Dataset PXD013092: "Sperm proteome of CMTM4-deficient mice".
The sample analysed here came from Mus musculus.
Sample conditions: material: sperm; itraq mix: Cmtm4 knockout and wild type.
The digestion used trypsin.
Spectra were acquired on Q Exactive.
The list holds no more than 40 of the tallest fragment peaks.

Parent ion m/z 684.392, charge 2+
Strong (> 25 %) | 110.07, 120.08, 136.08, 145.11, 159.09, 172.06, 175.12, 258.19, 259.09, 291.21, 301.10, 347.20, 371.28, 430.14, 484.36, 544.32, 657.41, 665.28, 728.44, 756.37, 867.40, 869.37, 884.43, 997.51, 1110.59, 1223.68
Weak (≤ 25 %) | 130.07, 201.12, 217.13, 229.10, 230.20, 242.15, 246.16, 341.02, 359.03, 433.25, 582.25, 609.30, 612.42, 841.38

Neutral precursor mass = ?
Computed: 1366.769 Da. Method: (m/z − 1.00728) × 2.

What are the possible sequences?
[iTRAQ4plex]-ILIQFFDTAR
ID confidence: 0.99

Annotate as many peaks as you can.
y1 175.12 | y2 246.16 | y3 347.20 | y5 609.30 | y6 756.37 | y7 884.43 | y8 997.51 | y9 1110.59 | b1 258.19 | b2 371.28 | b3 484.36 | b4 612.42 | y7-NH3 867.40 | a1 230.20 | internal-IQ 242.15 | F immonium 120.08 | intact tag 145.11

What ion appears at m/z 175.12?
m/z 175.12 represents y1, namely the last residue (R), charge 1+.

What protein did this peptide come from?
Solute carrier family 35 member B1 (Slc35b1, P97858), residues 69 to 78.